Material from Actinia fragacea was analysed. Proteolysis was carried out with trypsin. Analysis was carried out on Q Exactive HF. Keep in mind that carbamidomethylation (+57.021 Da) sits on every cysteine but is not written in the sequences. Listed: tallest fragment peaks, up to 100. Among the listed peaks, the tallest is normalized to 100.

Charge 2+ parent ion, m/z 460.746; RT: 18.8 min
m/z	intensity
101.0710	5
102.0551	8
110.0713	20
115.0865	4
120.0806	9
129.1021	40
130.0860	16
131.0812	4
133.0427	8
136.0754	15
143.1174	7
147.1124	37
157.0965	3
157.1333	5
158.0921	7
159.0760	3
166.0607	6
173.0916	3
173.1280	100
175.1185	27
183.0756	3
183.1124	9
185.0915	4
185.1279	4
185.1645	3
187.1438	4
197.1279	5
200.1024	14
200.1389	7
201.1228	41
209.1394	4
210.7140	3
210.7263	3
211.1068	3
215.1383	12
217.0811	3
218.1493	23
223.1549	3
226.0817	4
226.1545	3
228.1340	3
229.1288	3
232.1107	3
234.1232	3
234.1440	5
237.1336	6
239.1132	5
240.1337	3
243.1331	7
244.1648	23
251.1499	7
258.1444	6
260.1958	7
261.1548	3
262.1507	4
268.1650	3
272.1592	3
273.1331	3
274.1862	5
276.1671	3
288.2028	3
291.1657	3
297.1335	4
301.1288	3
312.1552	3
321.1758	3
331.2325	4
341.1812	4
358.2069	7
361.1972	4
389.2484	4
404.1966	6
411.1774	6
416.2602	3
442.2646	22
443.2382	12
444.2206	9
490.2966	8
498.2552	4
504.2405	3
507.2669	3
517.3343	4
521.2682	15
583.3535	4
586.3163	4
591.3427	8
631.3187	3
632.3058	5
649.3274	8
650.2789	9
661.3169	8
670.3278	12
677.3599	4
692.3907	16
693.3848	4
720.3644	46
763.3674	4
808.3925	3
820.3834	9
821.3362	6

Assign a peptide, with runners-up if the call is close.
  SLAQYNPK (prob. 0.99)

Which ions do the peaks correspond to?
[(101.0710, "Imm-Q"), (129.1021, "y1-H2O"), (130.0860, "y1-NH3"), (136.0754, "Imm-Y"), (147.1124, "y1"), (173.1280, "a2"), (183.1124, "b2-H2O"), (201.1228, "b2"), (226.1545, "y2-H2O"), (244.1648, "y2"), (272.1592, "b3"), (341.1812, "y3-NH3"), (358.2069, "y3"), (504.2405, "y4-NH3"), (521.2682, "y4"), (632.3058, "y5-NH3"), (649.3274, "y5"), (720.3644, "y6")]

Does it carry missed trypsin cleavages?
None present.

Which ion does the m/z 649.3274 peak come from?
m/z 649.3274 is due to y5, that is, the last 5 residues (QYNPK), charge 1+.

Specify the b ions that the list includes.
b2 and b3.

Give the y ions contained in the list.
y1, y2, y3, y4, y5 and y6.